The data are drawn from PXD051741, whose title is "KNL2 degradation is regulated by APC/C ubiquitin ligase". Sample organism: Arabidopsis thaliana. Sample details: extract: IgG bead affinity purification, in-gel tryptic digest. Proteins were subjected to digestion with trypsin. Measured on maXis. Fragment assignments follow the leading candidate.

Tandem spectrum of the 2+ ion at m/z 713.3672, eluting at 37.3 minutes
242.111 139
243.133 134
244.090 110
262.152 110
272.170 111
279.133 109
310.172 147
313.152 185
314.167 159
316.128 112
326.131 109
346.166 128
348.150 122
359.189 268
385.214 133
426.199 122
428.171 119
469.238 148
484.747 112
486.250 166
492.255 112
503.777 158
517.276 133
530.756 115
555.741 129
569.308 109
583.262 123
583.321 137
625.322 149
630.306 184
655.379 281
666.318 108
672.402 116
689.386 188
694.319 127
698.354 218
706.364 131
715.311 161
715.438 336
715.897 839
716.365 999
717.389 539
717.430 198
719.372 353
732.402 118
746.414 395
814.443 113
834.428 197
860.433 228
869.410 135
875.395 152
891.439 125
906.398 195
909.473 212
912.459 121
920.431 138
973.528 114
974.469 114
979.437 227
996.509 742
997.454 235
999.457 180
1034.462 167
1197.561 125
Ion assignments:
  242.11 b(3)-H2O
  262.15 y(2)
  313.15 b(4)-H2O
  625.32 y(12)-H2O(2+)
  689.39 y(6)
  746.41 y(7)
  909.47 y(8)
  996.51 y(9)
  1034.46 b(11)-NH3
Possible peptides:
  ASTAVSYGNLSLSR, probability 0.90
PTMs: none
Elemental formula: C60H100N18O22
Monoisotopic mass: 1424.7260 Da
Error: -4.3 ppm
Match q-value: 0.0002
Stretches of unproven order: A1-V5, N9-L12, S13-R14